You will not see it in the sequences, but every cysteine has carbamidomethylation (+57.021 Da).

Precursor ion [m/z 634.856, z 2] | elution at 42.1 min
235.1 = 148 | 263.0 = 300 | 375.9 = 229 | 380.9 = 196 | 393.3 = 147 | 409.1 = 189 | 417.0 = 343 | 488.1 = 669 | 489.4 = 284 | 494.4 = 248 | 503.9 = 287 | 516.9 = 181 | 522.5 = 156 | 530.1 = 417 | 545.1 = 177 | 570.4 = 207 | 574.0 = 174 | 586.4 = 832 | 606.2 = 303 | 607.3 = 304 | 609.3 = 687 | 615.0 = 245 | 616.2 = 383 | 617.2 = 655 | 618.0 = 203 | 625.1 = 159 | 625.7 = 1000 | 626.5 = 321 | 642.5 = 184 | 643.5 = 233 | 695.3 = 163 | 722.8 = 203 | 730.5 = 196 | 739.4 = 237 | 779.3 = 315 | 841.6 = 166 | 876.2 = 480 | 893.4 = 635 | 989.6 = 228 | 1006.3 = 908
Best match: YVLNGISLSFR, very strong, 99%
Source protein: Beta sliding clamp (Amuc_0816, B2UQB4)
Residues: 152-162
Protein's organism: Akkermansia muciniphila
Interpreted peaks: 625.7: p-H2O++, 1006.3: y(9)+, 609.3: y(5)+, 893.4: y(8)+, 779.3: y(7)+, 263.0: b(2)+, 503.9: y(9)++, 375.9: b(3)+, 409.1: y(3)+, 235.1: a(2)+

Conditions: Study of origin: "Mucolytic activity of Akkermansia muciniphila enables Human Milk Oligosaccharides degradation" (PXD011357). Sample: Akkermansia muciniphila ATCC BAA-835. Conditions of this sample: strain: Muc T (ATCC BAA-835); material: cells; genotype: wild type; medium: basal medium with 0.5% purified mucin; time: 15 h. Protein digestion was performed with trypsin. Fragmentation by CID; spectra measured on LTQ Orbitrap. The fragment scans are low resolution (about ±0.5 m/z).